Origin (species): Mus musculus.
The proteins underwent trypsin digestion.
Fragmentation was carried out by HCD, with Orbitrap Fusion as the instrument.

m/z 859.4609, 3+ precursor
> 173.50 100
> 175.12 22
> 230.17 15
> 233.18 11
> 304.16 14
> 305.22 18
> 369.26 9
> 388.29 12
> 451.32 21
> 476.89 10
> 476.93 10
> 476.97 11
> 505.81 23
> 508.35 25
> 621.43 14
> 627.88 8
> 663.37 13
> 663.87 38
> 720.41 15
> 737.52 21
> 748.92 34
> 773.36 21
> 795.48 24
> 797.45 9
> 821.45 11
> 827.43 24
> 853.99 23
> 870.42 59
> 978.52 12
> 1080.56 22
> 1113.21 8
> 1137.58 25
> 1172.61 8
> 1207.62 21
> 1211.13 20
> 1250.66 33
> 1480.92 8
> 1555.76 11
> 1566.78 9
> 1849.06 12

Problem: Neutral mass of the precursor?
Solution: 2575.361 Da, calculated as (m/z − 1.00728) × 3.

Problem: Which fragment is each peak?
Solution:
y1 +R: 175.12
y2 +E: 304.16
y6: 773.36
y7 +P: 870.42
y9 +PL: 1080.56
y10 +G: 1137.58
y11 +L: 1250.66
b4^2: 505.81
b7^2 +SND: 663.87
b8^2 +L: 720.41
b9^2 +G: 748.92
b10^2 +P: 797.45
b11^2 +L: 853.99
cleaved tag: 305.22

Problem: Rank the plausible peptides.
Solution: [TMTpro]-GK[TMTpro]TDSNDLGPLPPGWEER (confidence 0.90); or [TMTpro]-K[TMTpro]GTDSNDLGPLPPGWEER (confidence 0.05)
Two adjacent residues could be the other way round.

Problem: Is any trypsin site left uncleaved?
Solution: 1 altogether: after K2.

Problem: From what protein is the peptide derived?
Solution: E3 ubiquitin-protein ligase NEDD4 (Nedd4, P46935), residues 452 to 469.